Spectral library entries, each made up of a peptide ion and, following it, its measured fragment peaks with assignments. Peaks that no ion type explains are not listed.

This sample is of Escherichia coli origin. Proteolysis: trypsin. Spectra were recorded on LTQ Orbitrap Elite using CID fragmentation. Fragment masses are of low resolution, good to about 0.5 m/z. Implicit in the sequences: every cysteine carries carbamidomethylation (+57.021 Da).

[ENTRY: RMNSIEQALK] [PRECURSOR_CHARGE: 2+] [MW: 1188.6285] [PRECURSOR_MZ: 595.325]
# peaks
[259.9,33] a2 or y2
[313.1,16] y3-H2O
[441.1,15] y4-H2O
[459.1,29] y4
[489.0,16] b4
[585.9,100] parent-H2O^2
[588.2,22] y5
[602.1,39] b5
[603.2,17] b5 iso1
[731.3,67] b6
[859.3,30] b7
[902.4,18] y8
[930.3,88] b8
[931.4,30] b8 iso1
[1043.4,64] b9
[1044.5,48] b9 iso1
END
ID confidence: very high, 99%

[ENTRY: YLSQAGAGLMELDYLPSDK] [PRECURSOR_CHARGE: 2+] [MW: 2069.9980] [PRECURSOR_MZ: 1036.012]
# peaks
[428.2,8] y4-H2O
[446.2,100] y4
[447.2,15] y4 iso1
[559.1,24] y5
[563.4,9] b5
[662.4,5] y11^2
[691.5,9] b7
[722.3,20] y6
[731.5,6] b8-NH3
[748.4,9] b8
[837.5,21] y7
[838.6,11] y7 iso1
[843.5,14] b9-H2O
[861.3,9] b9
[950.6,18] y8
[1061.7,6] y9-H2O
[1079.6,34] y9
[1103.6,7] b11-H2O
[1206.7,6] a12
[1210.4,48] y10
[1211.4,14] y10 iso1
[1217.7,7] b12-NH3
[1323.7,15] y11
[1324.7,6] y11 iso1
[1349.7,14] b13
[1350.7,7] b13 iso1
[1380.5,39] y12
[1381.6,25] y12 iso1
[1508.9,33] y14
[1509.7,27] y14 iso1
[1512.8,15] b14
[1513.7,8] b14 iso1
[1580.0,10] y15
[1608.8,14] b15-NH3
[1625.8,35] b15
[1626.8,23] b15 iso1
END
ID confidence: very high, 99%

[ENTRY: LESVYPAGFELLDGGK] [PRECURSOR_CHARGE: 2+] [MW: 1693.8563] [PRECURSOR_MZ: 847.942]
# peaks
[261.1,2] y3
[312.0,5] b3-H2O
[330.0,5] b3
[376.1,3] y4
[401.2,2] a4
[411.1,10] b4-H2O
[412.1,2] b4-H2O iso1
[429.1,5] b4
[489.1,2] y5
[564.3,8] a5
[574.2,19] b5-H2O
[575.3,5] b5-H2O iso1
[592.3,12] b5
[593.4,3] b5 iso1
[602.3,3] y6
[633.8,3] y12^2
[731.3,4] y7
[732.5,1] y7 iso1
[760.3,2] b7
[799.3,1] b8-H2O
[878.4,3] y8
[935.5,6] y9
[1006.4,3] y10
[1007.5,2] y10 iso1
[1103.5,100] y11
[1104.5,54] y11 iso1
[1266.5,22] y12
[1267.5,17] y12 iso1
[1365.8,2] y13
[1452.6,5] y14
[1453.6,3] y14 iso1
END
ID confidence: very high, 99%

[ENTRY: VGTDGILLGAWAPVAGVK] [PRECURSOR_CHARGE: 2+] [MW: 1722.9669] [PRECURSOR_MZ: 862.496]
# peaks
[303.1,5] y3
[373.0,5] b4
[374.1,4] y4
[525.2,10] b6-H2O
[543.2,6] b6
[570.3,30] y6
[571.4,6] y6 iso1
[628.4,3] a7
[638.2,13] b7-H2O
[639.2,4] b7-H2O iso1
[641.3,42] y7
[642.3,7] y7 iso1
[656.2,11] b7
[741.3,6] a8
[751.3,32] b8-H2O
[752.5,7] b8-H2O iso1
[769.3,23] b8
[770.4,4] b8 iso1
[808.4,9] b9-H2O
[826.4,5] b9
[827.4,47] y8
[828.4,15] y8 iso1
[879.4,10] b10-H2O
[897.4,9] b10
[898.4,24] y9
[899.5,6] y9 iso1
[955.4,100] y10
[956.5,29] y10 iso1
[1065.4,5] b11-H2O
[1068.5,27] y11
[1083.5,13] b11
[1084.6,6] b11 iso1
[1136.5,7] b12-H2O
[1154.5,14] b12
[1155.7,3] b12 iso1
[1181.6,20] y12
[1182.7,7] y12 iso1
END
ID confidence: very high, 99%